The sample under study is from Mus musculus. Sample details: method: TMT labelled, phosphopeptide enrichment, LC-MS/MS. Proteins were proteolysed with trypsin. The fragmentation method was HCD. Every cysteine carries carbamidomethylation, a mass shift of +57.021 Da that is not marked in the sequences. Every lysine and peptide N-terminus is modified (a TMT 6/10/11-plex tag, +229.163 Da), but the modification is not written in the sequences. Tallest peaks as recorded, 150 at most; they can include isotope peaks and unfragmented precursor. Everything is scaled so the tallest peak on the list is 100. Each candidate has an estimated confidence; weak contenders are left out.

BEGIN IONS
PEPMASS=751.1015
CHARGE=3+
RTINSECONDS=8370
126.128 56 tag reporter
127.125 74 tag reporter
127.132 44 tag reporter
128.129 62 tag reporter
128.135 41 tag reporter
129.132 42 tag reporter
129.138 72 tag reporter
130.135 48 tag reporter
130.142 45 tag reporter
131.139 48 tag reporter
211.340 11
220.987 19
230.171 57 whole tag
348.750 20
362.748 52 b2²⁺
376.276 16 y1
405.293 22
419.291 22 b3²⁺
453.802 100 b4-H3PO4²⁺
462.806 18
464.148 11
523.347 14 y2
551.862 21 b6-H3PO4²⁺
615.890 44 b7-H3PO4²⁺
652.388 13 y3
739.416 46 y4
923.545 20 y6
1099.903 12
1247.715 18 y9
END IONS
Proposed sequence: KHIS[Phospho]PVQALSEFK
Reliability: 0.99
Alternative assignments: -
Elemental formula: C92[13C]12H171N21[15N]3O28P | Calculated monoisotopic mass: 2250.2746 Da | Precursor mass error: +3.6 ppm | Bonds covered: 8 of 12 | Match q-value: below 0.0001 | Taxon: Mus musculus